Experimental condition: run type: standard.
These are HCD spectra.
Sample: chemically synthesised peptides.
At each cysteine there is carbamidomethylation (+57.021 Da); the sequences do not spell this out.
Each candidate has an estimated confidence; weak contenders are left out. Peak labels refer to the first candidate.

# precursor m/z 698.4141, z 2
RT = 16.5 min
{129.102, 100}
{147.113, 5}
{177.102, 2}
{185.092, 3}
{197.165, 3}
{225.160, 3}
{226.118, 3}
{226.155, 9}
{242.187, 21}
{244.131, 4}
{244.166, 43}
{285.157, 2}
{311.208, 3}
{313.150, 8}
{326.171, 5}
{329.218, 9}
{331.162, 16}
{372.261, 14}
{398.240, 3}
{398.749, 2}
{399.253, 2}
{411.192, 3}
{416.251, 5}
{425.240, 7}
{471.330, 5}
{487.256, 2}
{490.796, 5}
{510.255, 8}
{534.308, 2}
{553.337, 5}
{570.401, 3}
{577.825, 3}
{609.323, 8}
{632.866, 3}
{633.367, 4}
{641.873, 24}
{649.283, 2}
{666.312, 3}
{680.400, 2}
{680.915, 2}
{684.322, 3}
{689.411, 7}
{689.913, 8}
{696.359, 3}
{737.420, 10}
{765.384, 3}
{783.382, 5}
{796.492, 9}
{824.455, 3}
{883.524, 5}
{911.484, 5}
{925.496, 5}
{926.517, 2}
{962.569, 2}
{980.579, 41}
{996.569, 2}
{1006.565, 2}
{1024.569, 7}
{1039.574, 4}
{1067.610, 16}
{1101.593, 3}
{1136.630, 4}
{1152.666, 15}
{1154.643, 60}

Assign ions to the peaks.
mz,ion
147.113,y1
244.166,y2
372.261,y3
471.330,y4
570.401,y5
796.492,y7
398.749,y7^2
883.524,y8
980.579,y9
490.796,y9^2
1067.610,y10
534.308,y10^2
1154.643,y11
577.825,y11^2
641.873,y12^2
242.187,b2
329.218,b3
416.251,b4
925.496,b9
1024.569,b10
1152.666,b11
129.102,y1-H2O
226.155,y2-H2O
962.569,y9-H2O
1136.630,y11-H2O
632.866,y12-H2O^2
225.160,b2-NH3
311.208,b3-H2O
398.240,b4-H2O
1006.565,b10-H2O
996.569,a10
689.411,precursor-H2O^2
185.092,int SP
326.171,int PEV
425.240,int PEVV
510.255,int PSPEV
553.337,int PEVVK
609.323,int PSPEVV
399.253,y7^2 13C
633.367,y12-H2O^2 13C
689.913,precursor-H2O^2 13C

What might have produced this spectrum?
- IKSSPSPEVVKPK [0.99]

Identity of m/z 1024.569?
Assignment for m/z 1024.569: b10, i.e. the first 10 residues (IKSSPSPEVV), charge 1+.

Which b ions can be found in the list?
b2, b3, b4, b9, b10 and b11.

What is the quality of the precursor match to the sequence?
m/z (calc) = 698.4139; error = +0.2 ppm.

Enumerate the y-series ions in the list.
y1, y2, y3, y4, y5, y7, y8, y9, y10, y11 and y12.